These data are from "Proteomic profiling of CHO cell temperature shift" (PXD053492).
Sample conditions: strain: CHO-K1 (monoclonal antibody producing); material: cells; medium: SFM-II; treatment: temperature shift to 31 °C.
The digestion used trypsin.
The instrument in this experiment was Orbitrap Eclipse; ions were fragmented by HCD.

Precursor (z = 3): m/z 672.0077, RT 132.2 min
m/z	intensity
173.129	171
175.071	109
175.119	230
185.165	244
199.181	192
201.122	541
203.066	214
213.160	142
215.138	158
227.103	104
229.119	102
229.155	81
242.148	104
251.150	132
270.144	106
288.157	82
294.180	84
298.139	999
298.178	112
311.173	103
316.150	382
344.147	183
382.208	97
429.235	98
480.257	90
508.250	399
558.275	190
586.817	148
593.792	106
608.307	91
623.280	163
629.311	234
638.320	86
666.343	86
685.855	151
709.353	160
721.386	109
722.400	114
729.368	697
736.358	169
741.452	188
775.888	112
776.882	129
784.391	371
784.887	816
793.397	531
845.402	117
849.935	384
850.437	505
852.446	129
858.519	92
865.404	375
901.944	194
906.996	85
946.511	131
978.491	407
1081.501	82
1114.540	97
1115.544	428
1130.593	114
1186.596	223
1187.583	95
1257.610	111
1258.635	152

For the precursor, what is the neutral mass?
Result 2013.001 Da; calc: (m/z − 1.00728) × 3.

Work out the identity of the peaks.
173.129 (int SL-CO), 175.071 (a2), 175.119 (y1), 201.122 (int SL), 203.066 (b2), 229.119 (int LD), 242.148 (int IQ), 251.150 (int HL), 288.157 (a3), 298.139 (b3-H2O), 316.150 (b3), 429.235 (b4), 508.250 (y4), 558.275 (y9++), 593.792 (y10++), 623.280 (y5), 629.311 (y11++), 666.343 (precursor-NH3+++), 685.855 (y12++), 729.368 (y13++), 736.358 (y6), 784.391 (y14-H2O++), 784.887 (y14-NH3++), 793.397 (y14++), 849.935 (y15++), 850.437 (y15++ isotope), 865.404 (y7), 978.491 (y8), 1115.544 (y9), 1186.596 (y10), 1257.610 (y11)

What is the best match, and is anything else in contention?
DSLIQSLAAHLELDGFER
Reliability: secure
Other candidates: -

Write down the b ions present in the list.
b2, b3 and b4.

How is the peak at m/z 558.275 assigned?
At m/z 558.275: y9++, corresponding to the last 9 residues (HLELDGFER), charge 2+.